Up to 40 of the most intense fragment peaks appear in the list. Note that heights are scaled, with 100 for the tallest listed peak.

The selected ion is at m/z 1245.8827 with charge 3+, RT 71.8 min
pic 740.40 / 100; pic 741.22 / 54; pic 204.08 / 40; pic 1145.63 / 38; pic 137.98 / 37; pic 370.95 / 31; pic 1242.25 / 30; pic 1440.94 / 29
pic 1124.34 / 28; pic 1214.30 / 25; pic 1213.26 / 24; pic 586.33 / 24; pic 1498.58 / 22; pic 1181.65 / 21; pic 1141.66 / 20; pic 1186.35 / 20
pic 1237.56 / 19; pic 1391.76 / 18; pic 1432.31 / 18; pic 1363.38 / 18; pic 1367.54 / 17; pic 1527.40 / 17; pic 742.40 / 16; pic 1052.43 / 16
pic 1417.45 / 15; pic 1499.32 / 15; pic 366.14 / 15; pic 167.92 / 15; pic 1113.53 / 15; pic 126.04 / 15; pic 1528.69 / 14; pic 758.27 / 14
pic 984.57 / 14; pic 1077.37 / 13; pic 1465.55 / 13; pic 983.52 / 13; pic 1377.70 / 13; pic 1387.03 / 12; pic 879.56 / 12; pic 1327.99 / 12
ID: no confident match

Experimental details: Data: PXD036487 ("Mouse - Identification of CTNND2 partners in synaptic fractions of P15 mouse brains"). Sample species: Mus musculus. Recorded for this sample: strain: Swiss; material: brain synaptic membrane fraction; time: postnatal day 15. Cleaved with trypsin. Fragmentation was carried out by HCD, with Orbitrap Fusion as the instrument. Fragment masses are of low resolution, good to about 0.5 m/z.